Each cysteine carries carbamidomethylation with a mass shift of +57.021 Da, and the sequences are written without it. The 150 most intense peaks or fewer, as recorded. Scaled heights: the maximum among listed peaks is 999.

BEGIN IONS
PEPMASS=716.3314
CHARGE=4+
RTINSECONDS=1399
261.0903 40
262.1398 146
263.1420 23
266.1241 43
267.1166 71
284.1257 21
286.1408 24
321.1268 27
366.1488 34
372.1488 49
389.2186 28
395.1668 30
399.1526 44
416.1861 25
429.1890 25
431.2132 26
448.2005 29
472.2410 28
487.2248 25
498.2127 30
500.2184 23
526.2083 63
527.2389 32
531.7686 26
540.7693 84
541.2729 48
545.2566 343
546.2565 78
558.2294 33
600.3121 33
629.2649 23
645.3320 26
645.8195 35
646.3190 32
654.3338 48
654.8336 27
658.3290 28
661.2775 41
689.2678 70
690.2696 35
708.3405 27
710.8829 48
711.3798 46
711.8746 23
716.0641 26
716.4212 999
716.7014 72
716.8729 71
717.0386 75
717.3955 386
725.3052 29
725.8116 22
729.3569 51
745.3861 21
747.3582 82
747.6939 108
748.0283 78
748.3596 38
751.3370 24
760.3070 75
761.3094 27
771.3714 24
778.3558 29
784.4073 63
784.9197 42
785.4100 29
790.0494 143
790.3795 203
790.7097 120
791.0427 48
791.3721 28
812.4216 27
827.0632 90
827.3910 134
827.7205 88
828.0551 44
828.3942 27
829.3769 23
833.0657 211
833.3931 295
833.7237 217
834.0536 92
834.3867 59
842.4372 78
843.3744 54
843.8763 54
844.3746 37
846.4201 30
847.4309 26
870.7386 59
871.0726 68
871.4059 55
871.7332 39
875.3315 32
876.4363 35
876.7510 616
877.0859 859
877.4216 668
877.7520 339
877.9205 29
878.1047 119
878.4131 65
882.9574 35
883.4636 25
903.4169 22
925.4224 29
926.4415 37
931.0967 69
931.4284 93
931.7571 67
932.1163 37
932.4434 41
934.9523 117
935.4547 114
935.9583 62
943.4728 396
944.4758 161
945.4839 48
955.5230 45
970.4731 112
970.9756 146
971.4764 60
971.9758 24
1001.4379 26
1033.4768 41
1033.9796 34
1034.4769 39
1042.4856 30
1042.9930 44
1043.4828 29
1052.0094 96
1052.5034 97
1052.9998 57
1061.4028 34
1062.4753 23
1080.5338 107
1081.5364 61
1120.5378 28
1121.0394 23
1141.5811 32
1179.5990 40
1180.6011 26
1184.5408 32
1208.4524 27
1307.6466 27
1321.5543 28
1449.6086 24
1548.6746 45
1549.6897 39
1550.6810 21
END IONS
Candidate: AYMEGAHYAN(deam)GEFIQVHPTSIPGEDK
Certainty: firm
Modified residues: deamidation on N10 | Molecular formula: C127H184N32O42S | Backbone bonds with an ion: 20 of 25 | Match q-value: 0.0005 | Measured neutral mass: 2861.296 Da
Peaks accounted for: 261.0903 -> internal-ME, 262.1398 -> y2, 263.1420 -> y2 isotope, 266.1241 -> internal-GAH, 284.1257 -> internal-PGE, 286.1408 -> internal-PTS, 366.1488 -> b3, 389.2186 -> internal-FIQ, 395.1668 -> internal-EGAH, 399.1526 -> internal-PGED, 429.1890 -> internal-GAHY, 448.2005 -> y4, 472.2410 -> y9++, 527.2389 -> y5-H2O, 531.7686 -> y10-H2O++, 540.7693 -> y10++, 541.2729 -> y10++ isotope, 545.2566 -> y5, 546.2565 -> y5 isotope, 645.3320 -> y12-H2O++, 645.8195 -> y12-NH3++, 646.3190 -> y12-NH3++ isotope, 654.3338 -> y12++, 654.8336 -> y12++ isotope, 658.3290 -> y6, 710.8829 -> y13++, 711.3798 -> y13++ isotope, 745.3861 -> y7, 747.3582 -> y20+++, 747.6939 -> y20+++ isotope, 748.0283 -> y20+++ 2nd isotope, 748.3596 -> y20+++ 3rd isotope, 760.3070 -> b7, 761.3094 -> b7 isotope, 784.4073 -> y14++, 790.0494 -> y22+++, 790.3795 -> y22+++ isotope, 790.7097 -> y22+++ 2nd isotope, 791.0427 -> y22+++ 3rd isotope, 833.0657 -> y23+++, 833.3931 -> y23+++ isotope, 833.7237 -> y23+++ 2nd isotope, 834.0536 -> y23+++ 3rd isotope, 846.4201 -> y8, 847.4309 -> y8 isotope, 876.7510 -> y24+++, 877.0859 -> y24+++ isotope, 877.4216 -> y24+++ 2nd isotope, 877.7520 -> y24+++ 3rd isotope, 926.4415 -> y9-NH3, 931.0967 -> y25+++, 931.4284 -> y25+++ isotope, 931.7571 -> y25+++ 2nd isotope, 934.9523 -> y17++, 935.4547 -> y17++ isotope, 935.9583 -> y17++ 2nd isotope, 943.4728 -> y9, 944.4758 -> y9 isotope, 945.4839 -> y9 2nd isotope, 970.4731 -> y18++, 970.9756 -> y18++ isotope, 971.4764 -> y18++ 2nd isotope, 971.9758 -> y18++ 3rd isotope, 1042.9930 -> y19-H2O++, 1052.0094 -> y19++, 1052.5034 -> y19++ isotope, 1052.9998 -> y19++ 2nd isotope, 1080.5338 -> y10, 1081.5364 -> y10 isotope, 1120.5378 -> y20++, 1121.0394 -> y20++ isotope, 1179.5990 -> y11, 1180.6011 -> y11 isotope, 1307.6466 -> y12

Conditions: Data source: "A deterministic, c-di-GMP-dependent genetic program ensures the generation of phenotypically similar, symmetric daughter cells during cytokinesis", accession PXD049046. Organism: Myxococcus xanthus. Sample details: material: cells; treatment: biotin 100 µM and cephalexin 35 µg/ml; time: 4 h; medium: 1% CTT liquid medium; extract: streptavidin enrichment of biotinylated proteins, on-bead tryptic digest. The digest was prepared with trypsin. How were the spectra acquired? On Orbitrap Exploris 480, using HCD.